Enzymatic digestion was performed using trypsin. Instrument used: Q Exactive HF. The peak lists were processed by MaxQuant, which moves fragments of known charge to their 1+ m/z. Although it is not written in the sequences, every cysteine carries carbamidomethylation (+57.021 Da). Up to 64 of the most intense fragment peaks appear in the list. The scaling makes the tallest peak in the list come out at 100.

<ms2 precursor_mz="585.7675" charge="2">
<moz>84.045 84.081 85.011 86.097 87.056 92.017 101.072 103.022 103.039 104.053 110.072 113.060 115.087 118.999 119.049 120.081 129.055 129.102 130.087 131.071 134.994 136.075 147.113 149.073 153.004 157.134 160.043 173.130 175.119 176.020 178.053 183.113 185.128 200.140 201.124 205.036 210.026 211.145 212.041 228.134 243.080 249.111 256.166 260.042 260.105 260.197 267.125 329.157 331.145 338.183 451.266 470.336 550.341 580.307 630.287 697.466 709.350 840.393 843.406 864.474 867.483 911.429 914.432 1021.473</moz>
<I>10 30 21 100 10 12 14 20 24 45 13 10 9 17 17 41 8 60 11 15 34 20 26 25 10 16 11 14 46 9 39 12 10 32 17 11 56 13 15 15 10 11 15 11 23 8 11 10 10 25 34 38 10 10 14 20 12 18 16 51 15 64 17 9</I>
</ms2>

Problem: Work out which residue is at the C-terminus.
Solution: Arginine [R].

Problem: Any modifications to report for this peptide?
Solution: No modification to report.

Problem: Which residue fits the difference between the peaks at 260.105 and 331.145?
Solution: They sit 71.040 apart, and that matches alanine (A) (residue mass 71.037).

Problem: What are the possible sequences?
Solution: MQAMEEYIR (high)

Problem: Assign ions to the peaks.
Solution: 84.045 = E-H2O immonium, 86.097 = L/I immonium, 101.072 = Q immonium, 104.053 = M immonium, 136.075 = Y immonium, 175.119 = y1, 243.080 = b2-NH3, 260.105 = b2, 331.145 = b3, 451.266 = y3, 580.307 = y4, 709.350 = y5, 840.393 = y6, 911.429 = y7, 1021.473 = y8-H2O

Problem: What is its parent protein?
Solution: U3 small nucleolar ribonucleoprotein protein LCP5 (LCP5, P40079, Saccharomyces cerevisiae), residues 242 to 250.